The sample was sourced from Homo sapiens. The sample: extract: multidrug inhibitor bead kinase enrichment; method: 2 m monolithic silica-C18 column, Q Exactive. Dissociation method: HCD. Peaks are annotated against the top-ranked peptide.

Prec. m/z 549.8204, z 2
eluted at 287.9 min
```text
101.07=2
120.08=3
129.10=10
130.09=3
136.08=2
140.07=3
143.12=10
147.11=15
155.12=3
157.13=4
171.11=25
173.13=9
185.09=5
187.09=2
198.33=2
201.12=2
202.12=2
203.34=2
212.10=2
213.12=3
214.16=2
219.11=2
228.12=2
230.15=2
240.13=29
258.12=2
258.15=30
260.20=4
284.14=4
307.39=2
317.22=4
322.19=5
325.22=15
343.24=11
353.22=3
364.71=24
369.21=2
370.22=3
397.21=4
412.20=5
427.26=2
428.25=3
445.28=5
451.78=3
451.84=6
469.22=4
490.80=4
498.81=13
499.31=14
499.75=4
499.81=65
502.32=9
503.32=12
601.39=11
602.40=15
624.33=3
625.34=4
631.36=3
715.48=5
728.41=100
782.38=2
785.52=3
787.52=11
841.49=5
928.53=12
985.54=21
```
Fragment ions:
mz,ion
147.11,y1
260.20,y2
317.22,y3
445.28,y4
631.36,y5
728.41,y6
364.71,y6^2+
841.49,y7
928.53,y8
985.54,y9
171.11,b2
258.15,b3
129.10,y1-H2O
130.09,y1-NH3
428.25,y4-NH3
240.13,b3-H2O
353.22,b4-H2O
143.12,a2
230.15,a3
284.14,int(PW)
412.20,int(PWQ)
469.22,int(PWQG)
101.07,imm. Q
First choice: LGSLPWQGLK, 99%
Mods: none | Chemical formula: C52H83N13O13 | Calculated monoisotopic mass: 1097.6233 Da | Mass error: +2.7 ppm | Bonds covered: 9 of 9 | Observed mass: 1097.626 Da | Order not fixed by the main ion series: none